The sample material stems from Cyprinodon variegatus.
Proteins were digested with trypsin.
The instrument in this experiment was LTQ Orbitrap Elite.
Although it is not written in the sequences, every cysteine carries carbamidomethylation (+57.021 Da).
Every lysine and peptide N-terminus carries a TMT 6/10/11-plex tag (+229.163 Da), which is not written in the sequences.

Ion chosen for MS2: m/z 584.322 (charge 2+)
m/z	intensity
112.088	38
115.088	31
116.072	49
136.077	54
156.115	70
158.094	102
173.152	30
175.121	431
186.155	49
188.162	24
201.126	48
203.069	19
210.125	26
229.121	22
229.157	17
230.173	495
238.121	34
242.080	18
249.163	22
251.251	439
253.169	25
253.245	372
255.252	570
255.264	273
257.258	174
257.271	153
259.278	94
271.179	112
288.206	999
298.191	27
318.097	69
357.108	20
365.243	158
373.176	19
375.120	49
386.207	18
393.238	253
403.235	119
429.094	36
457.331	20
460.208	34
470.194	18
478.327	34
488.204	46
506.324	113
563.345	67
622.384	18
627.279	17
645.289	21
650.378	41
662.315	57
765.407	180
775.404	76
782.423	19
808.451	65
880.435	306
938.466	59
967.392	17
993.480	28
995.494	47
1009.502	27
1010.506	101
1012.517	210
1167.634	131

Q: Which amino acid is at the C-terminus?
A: Arginine, R.

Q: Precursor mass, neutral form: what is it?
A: 1166.629 Da = 2 × (m/z − 1.00728).

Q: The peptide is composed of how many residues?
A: Residues: 8.

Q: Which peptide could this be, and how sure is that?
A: YLGSDDLR (0.90)

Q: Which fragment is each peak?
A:
175.121,y1
288.206,y2
403.235,y3
662.315,y6
775.404,y7
393.238,b1
506.324,b2
563.345,b3
650.378,b4
765.407,b5
880.435,b6
158.094,y1-NH3
271.179,y2-NH3
386.207,y3-NH3
645.289,y6-NH3
365.243,a1
478.327,a2
622.384,a4
1167.634,prec
201.126,DL-CO internal
203.069,SD internal
229.121,DL internal
318.097,SDD internal
373.176,LGSD internal
375.120,GSDD internal
112.088,immonium R-NH3
136.077,immonium Y
230.173,tag ion

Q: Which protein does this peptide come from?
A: Urocanate hydratase (A0A3Q2CGQ3), residues 233 to 240.

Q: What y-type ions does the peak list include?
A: y1, y2, y3, y6 and y7.